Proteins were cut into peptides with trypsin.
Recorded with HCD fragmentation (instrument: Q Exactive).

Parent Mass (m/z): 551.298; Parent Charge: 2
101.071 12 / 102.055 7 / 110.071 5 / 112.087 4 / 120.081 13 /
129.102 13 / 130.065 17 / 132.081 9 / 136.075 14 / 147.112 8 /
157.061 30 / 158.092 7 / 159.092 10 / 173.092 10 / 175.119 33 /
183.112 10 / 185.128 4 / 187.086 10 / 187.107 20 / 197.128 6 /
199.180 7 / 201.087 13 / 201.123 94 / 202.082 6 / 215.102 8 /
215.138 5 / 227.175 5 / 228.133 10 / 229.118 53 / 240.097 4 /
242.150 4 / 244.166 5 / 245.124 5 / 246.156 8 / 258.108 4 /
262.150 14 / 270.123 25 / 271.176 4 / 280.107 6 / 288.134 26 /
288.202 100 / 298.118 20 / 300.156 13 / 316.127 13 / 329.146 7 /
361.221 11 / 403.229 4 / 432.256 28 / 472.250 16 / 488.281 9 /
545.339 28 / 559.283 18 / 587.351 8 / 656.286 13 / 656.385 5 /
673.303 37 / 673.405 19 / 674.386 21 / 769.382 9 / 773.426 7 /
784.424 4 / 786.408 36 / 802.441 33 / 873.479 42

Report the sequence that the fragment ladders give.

The precursor's neutral mass is 1100.581 Da, given m/z 551.298 and charge 2+.

y ladder from the C-terminus, baseline water + proton = 19.018:
y1 175.119: +156.101 = R
y2 262.150: +87.031 = S
y3 361.221: +99.071 = V
y4 432.256: +71.035 = A
y5 545.339: +113.083 = L/I
y6 673.405: +128.066 = Q
y7 802.441: +129.036 = E
y8 873.479: +71.038 = A
Going from the last y ion to the whole peptide (MH+): 228.11 = a gap (could be D + L/I, or E + V, or M + P, in either order)

The b series goes from the N-terminus, and its starting value is a proton (1.007):
b2 229.118: +228.111 = a gap (could be D + L/I, or E + V, or M + P, in either order)
b3 300.156: +71.038 = A

What the steps support is <gap 228.111>AEQLAVSR; they leave the rest open. L is written for L/I.

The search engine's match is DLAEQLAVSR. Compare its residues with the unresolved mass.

228.111 = DL (calculated 228.111)
The peptide's calculated mass is 1100.583 Da.

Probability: 0.99
Peak identities:
201.123,a2
229.118,b2
873.479,y8
802.441,y7
175.119,y1
432.256,y4
545.339,y5
673.405,y6
262.150,y2
300.156,b3
101.071,Imm-Q
361.221,y3
102.055,Imm-E
158.092,y1-17
329.146,int. AEQ
245.124,y2-17
784.424,y7-18
112.087,Imm-R-17